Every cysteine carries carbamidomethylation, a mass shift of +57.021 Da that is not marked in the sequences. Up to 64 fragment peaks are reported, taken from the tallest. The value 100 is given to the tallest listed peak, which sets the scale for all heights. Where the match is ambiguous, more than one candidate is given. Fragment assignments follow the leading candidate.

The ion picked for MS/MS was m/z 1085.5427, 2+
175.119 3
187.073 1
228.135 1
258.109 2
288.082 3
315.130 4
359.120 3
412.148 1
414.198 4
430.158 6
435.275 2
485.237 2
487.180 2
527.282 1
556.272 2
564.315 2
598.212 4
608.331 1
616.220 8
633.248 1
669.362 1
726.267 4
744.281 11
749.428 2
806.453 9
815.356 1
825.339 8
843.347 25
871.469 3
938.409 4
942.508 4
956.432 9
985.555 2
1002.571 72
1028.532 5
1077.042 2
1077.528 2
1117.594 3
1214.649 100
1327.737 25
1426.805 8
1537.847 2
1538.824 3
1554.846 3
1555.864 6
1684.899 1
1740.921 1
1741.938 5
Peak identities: 175.12 y1 | 435.28 y3 | 564.32 y4 | 749.43 y6 | 806.45 y7 | 1002.57 y9 | 1117.59 y10 | 1214.65 y11 | 1327.74 y12 | 1426.81 y13 | 1554.85 y14 | 1740.92 y16 | 288.08 b3 | 359.12 b4 | 430.16 b5 | 487.18 b6 | 616.22 b7 | 744.28 b8 | 843.35 b9 | 956.43 b10 | 985.56 y9-NH3 | 1537.85 y14-NH3 | 412.15 b5-H2O | 598.21 b7-H2O | 726.27 b8-H2O | 825.34 b9-H2O | 815.36 a9 | 1077.04 parent-NH3++ | 187.07 internal DA | 228.14 internal QV | 258.11 internal EQ | 315.13 internal GEQ | 414.20 internal GEQV
Peptide: DGDAAGEQVIPDPVGGKEFIR [0.99]
Modified residues: none | Elemental formula: C94H148N26O33 | Precursor error: +0.3 ppm | Intensity explained: 89% | Backbone bonds with an ion: 15 of 20 | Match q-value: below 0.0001 | Source protein: Glutathione S-transferase omega-like 2 (SMACR_01776, A0A8S9A670) | Position in protein: 176-196 | Protein's organism: Sordaria macrospora | Neutral mass: 2169.071 Da | Residues the ladder does not order: D1-D3, P13-V14, G16-K17, F19-I20

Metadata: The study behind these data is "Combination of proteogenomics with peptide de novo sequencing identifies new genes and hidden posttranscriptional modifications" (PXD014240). Organism of origin: Sordaria macrospora. Conditions of this sample: strain: R19027 (wild type); genotype: wild type; genome: PRJNA391581; material: mycelium; time: 7 days; medium: BMM liquid medium; method: trypsin digestion, pH 8. Digestion enzyme: trypsin.